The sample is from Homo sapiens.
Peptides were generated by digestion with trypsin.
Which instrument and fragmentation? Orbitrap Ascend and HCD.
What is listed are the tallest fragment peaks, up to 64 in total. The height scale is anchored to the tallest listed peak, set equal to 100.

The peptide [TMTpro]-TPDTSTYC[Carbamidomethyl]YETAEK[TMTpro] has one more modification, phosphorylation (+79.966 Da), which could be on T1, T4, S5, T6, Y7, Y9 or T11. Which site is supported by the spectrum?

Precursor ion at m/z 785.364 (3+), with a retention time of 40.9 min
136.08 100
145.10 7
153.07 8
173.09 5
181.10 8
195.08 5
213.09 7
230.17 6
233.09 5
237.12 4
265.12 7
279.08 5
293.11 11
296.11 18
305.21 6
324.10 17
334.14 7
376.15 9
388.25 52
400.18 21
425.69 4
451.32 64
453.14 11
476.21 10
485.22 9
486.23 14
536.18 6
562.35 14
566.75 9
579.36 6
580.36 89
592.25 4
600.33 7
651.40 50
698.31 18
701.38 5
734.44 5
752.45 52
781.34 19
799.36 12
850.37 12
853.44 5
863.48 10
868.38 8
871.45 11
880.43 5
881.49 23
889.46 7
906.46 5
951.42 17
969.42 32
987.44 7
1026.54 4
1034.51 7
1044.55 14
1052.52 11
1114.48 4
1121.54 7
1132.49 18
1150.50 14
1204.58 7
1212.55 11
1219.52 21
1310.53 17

The modified residue is T1: [TMTpro]-T[Phospho]PDTSTYC[Carbamidomethyl]YETAEK[TMTpro]. Compatible with b1 at 486.23 and b3 at 698.31: T1. Not compatible: T4. b1 at 486.23, b3 at 698.31 and b4 at 799.36 will fit T1 but will not fit S5. b1 at 486.23, b3 at 698.31 and b4 at 799.36 can be matched with the modification on T1, but not with it on T6.

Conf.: 0.99
Ion assignments:
imm Y 136.08
int TA-CO 145.10
int TA 173.09
int PD 213.09
int TY-CO 237.12
int TY 265.12
int YE 293.11
int YC[Carbamidomethyl]-CO 296.11
intact tag 305.21
int YC[Carbamidomethyl] 324.10
y1 451.32
int C[Carbamidomethyl]YE 453.14
b1 486.23
y2-H2O 562.35
y2 580.36
b3-H3PO4 600.33
y3 651.40
b3 698.31
b4-H3PO4 701.38
y4-H2O 734.44
y4 752.45
b4-H2O 781.34
b4 799.36
y5-H2O 863.48
b5-H2O 868.38
y5 881.49
b6-H3PO4 889.46
b6-H2O 969.42
b6 987.44
y6-H2O 1026.54
y6 1044.55
b7-H3PO4 1052.52
b7-H2O 1132.49
b7 1150.50
y7 1204.58
b8-H3PO4 1212.55
b8 1310.53